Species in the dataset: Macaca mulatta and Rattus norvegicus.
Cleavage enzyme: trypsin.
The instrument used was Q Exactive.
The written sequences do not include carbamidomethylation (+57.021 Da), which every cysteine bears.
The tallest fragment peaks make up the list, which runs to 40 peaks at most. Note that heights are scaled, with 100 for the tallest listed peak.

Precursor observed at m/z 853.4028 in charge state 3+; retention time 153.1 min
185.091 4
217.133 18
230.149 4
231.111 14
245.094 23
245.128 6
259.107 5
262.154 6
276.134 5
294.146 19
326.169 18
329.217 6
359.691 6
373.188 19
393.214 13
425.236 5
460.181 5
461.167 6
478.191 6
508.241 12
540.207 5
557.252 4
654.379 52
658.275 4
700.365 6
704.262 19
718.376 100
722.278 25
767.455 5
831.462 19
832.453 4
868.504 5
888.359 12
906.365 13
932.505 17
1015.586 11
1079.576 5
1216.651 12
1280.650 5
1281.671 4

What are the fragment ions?
294.146 -> y2+, 393.214 -> y3+, 508.241 -> y4+, 718.376 -> y6+, 359.691 -> y6++, 831.462 -> y7+, 932.505 -> y8+, 1079.576 -> y9+, 1280.650 -> y12+, 276.134 -> b2+, 478.191 -> b4+, 722.278 -> b6+, 906.365 -> b8+, 230.149 -> y2-CH4SO+, 329.217 -> y3-CH4SO+, 654.379 -> y6-CH4SO+, 700.365 -> y6-H2O+, 868.504 -> y8-CH4SO+, 1216.651 -> y12-CH4SO+, 259.107 -> b2-NH3+, 460.181 -> b4-H2O+, 461.167 -> b4-NH3+, 704.262 -> b6-H2O+, 888.359 -> b8-H2O+, 185.091 -> internal-SP, 217.133 -> internal-PF-CO, 245.094 -> internal-PM[Oxidation], 245.128 -> internal-PF, 326.169 -> internal-PLD, 373.188 -> internal-PFQ, 425.236 -> internal-PLDV

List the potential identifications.
#1 QFDSPM[Oxidation]PSPFQGGSFTLPLDVM[Oxidation]K [almost certain]

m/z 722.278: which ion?
What appears at m/z 722.278 is b6+, namely the first 6 residues (QFDSPM), charge 1+.